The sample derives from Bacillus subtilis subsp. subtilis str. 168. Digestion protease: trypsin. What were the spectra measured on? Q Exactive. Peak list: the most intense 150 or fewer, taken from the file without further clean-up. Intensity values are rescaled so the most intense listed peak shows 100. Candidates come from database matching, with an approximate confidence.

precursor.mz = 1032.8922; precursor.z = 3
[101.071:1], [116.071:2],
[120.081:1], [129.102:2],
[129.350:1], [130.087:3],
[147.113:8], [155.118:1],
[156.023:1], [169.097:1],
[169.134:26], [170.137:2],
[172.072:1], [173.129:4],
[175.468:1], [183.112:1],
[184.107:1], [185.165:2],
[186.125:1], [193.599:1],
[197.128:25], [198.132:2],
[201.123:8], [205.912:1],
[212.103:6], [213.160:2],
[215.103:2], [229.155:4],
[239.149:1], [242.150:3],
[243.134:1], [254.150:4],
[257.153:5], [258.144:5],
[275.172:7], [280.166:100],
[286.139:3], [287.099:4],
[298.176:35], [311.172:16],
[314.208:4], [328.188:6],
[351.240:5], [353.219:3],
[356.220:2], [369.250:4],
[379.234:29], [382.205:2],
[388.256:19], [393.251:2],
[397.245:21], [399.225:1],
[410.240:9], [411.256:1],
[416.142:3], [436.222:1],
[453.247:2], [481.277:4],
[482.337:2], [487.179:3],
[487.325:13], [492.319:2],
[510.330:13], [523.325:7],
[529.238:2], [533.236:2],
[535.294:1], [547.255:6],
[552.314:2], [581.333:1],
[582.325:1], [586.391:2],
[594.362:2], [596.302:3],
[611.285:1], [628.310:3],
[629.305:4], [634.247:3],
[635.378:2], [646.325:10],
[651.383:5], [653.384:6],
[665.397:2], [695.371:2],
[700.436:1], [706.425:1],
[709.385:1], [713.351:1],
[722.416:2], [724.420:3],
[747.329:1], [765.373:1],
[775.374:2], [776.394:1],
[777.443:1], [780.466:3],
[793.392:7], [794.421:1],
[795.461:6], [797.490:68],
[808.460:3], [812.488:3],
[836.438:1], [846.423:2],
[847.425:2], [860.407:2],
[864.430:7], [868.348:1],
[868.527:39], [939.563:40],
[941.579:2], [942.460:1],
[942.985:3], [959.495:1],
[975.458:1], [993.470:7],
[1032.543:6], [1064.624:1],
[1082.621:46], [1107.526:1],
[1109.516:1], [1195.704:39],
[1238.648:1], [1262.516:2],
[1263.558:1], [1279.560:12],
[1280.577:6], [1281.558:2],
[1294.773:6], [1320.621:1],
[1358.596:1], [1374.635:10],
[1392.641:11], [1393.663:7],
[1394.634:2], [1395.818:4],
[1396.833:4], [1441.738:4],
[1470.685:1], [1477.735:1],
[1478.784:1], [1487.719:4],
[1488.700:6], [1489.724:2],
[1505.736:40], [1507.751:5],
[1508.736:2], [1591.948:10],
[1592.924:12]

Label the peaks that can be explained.
* 147.113 = y(1)
* 275.172 = y(2)
* 388.256 = y(3)
* 487.325 = y(4)
* 586.391 = y(5)
* 700.436 = y(6)
* 797.490 = y(7)
* 868.527 = y(8)
* 939.563 = y(9)
* 1082.621 = y(10)
* 1195.704 = y(11)
* 1294.773 = y(12)
* 1395.818 = y(13)
* 1591.948 = y(15)
* 547.255 = b(5)
* 646.325 = b(6)
* 793.392 = b(7)
* 864.430 = b(8)
* 993.470 = b(9)
* 1279.560 = b(12)
* 1392.641 = b(13)
* 1505.736 = b(14)
* 129.102 = y(1)-18
* 130.087 = y(1)-17
* 258.144 = y(2)-17
* 780.466 = y(7)-17
* 254.150 = b(3)-64
* 582.325 = b(6)-64
* 628.310 = b(6)-18
* 775.374 = b(7)-18
* 846.423 = b(8)-18
* 975.458 = b(9)-18
* 1374.635 = b(13)-18
* 1441.738 = b(14)-64
* 1487.719 = b(14)-18
* 1488.700 = b(14)-17
* 836.438 = a(8)
* 1477.735 = a(14)
* 169.097 = AP internal
* 169.134 = PV-28 internal
* 172.072 = NG internal
* 173.129 = VT-28 internal
* 183.112 = VT-18 internal
* 184.107 = PN-28 internal
* 185.165 = VI-28 internal
* 197.128 = PV internal
* 201.123 = VT internal
* 212.103 = PN internal
* 213.160 = VI internal
* 215.103 = E(me)A internal
* 242.150 = LQ internal
* 280.166 = PVT-18 internal
* 286.139 = GDL internal
* 287.099 = NGD internal
* 298.176 = PVT internal
* 311.172 = PNV internal
* 314.208 = TVI internal
* 328.188 = IE(me)A internal
* 356.220 = VIE(me) internal
* 397.245 = PVTV internal
* 399.225 = GDLI internal
* 410.240 = PNVV internal
* 416.142 = ENGD internal
* 510.330 = PVTVI internal
* 523.325 = PNVVL internal
* 651.383 = PNVVLQ internal
* 653.384 = PVTVIE(me) internal
* 101.071 = imm(Q)
* 120.081 = imm(F)
* 170.137 = PV-28 internal isotope
* 198.132 = PV internal isotope
* 847.425 = b(8)-18 isotope
* 1396.833 = y(13) isotope

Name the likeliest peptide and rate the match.
IGM(ox)TQVFAENGDLIPVTVIE(me)AAPNVVLQK - 90%

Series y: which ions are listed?
y1, y2, y3, y4, y5, y6, y7, y8, y9, y10, y11, y12, y13 and y15.

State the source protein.
Large ribosomal subunit protein uL3 (rplC, P42920), residues 10 to 38.